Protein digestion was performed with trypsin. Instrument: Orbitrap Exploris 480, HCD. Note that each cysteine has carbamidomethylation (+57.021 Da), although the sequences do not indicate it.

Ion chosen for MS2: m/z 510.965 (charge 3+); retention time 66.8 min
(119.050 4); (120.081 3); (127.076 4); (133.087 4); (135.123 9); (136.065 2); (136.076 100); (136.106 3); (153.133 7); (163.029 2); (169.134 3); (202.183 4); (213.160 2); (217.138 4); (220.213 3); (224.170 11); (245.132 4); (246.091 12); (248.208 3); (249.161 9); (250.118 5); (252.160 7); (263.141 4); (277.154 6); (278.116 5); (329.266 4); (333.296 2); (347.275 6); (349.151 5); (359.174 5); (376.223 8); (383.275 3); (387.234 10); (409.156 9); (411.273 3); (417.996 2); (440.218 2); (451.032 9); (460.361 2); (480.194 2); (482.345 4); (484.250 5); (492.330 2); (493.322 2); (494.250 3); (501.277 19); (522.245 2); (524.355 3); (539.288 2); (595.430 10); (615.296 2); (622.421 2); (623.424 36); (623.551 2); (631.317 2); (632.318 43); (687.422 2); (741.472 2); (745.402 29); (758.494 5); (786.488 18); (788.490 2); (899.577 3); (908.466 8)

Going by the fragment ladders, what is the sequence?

The precursor sits at m/z 510.965 with charge 3+, so the neutral mass is 1529.873 Da.

y ladder (C-terminus first), start = water + proton (19.018):
y1 153.133: +134.115 = K(+6.02)
y2 224.170: +71.037 = A
y3 387.234: +163.064 = Y
y4 501.277: +114.043 = N
y5 632.318: +131.041 = M
y6 745.402: +113.084 = L/I
y7 908.466: +163.064 = Y
Going from the last y ion to the whole peptide (MH+): 622.41 = an unread stretch

Reading the b ions from the N-terminus, with a proton (1.007) as the start:
b(n) 248.208: +247.201 = an unread stretch
b(n) 347.275: +99.067 = V
b(n) 623.424: +276.149 = perhaps L/I + Y (order unknown)
b(n) 786.488: +163.064 = Y
b(n) 899.577: +113.089 = L/I

Sequence with mass gaps: [247.201 Da]V[276.149 Da]YLMNYAK(+6). Read L as L or I.

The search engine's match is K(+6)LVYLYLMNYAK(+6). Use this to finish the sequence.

K(+6)L accounts for the 247.201 gap (calc. 247.199).
YL accounts for the 276.149 gap (calc. 276.147).
Calculated mass 1529.872 Da; observed 1529.873 Da.

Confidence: 0.99
Assignments:
135.123: y1-H2O
136.076: immonium Y
136.106: y1-NH3
153.133: y1
213.160: int LV
217.138: int LM-CO
220.213: a2
224.170: y2
245.132: int LM
246.091: int MN
248.208: b2
249.161: int YL-CO
250.118: int NY-CO
263.141: int VY
277.154: int YL
278.116: int NY
329.266: b3-H2O
347.275: b3
349.151: int NYA
359.174: int LMN
376.223: int LVY
387.234: y3
409.156: int MNY
440.218: int YLY
480.194: int MNYA
484.250: y4-NH3
492.330: b4-H2O
501.277: y4
539.288: int VYLY
595.430: a5
615.296: y5-NH3
623.424: b5
632.318: y5
745.402: y6
758.494: a6
786.488: b6
899.577: b7
908.466: y7